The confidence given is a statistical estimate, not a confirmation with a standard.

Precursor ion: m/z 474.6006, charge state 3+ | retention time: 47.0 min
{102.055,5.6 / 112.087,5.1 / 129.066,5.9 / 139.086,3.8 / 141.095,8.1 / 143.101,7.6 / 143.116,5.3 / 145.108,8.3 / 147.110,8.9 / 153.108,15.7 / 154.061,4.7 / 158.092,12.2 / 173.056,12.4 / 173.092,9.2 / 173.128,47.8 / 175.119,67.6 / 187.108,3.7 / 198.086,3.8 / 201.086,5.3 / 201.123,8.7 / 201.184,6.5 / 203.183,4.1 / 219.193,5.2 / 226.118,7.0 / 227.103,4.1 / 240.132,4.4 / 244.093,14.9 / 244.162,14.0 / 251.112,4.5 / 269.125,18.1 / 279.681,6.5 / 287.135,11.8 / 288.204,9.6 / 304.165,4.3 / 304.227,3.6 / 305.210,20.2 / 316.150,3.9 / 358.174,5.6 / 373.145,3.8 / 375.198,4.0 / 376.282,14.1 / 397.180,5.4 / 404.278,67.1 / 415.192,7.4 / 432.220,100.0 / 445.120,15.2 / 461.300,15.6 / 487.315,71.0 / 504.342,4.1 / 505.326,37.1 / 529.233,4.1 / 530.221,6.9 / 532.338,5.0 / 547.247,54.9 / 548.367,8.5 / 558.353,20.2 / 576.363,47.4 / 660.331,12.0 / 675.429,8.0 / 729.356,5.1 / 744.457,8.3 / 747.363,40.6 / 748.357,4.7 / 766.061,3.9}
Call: (itraq8)-VTAVSIDGAER (confident)
Calculated mass: 1420.7829 Da
Matched intensity: 79%
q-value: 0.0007
Ion assignments: y1 175.119; y2 304.165; y3 375.198; y4 432.220; y5 547.247; y6 660.331; y7 747.363; b1 404.278; b2 505.326; b3 576.363; b4 675.429; y1-NH3 158.092; y2-NH3 287.135; y3-NH3 358.174; y4-NH3 415.192; y5-H2O 529.233; y5-NH3 530.221; y7-H2O 729.356; b2-H2O 487.315; b3-H2O 558.353; b5-H2O 744.457; a1 376.282; a3 548.367; int. GA 129.066; int. DG 173.056; int. TA 173.092; int. SI-CO 173.128; int. VS 187.108; int. AE 201.086; int. SI 201.123; int. DGA 244.093; int. SID 316.150; immonium E 102.055; immonium R-NH3 112.087; whole tag 305.210; y7+i 748.357

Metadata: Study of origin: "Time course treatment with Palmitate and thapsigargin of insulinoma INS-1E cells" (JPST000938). Sample origin: Rattus rattus. Experimental condition: material: INS-1E insulinoma cells; strain: INS-1E. enzyme=trypsin. MS/MS on LTQ Orbitrap Velos, fragmentation by HCD.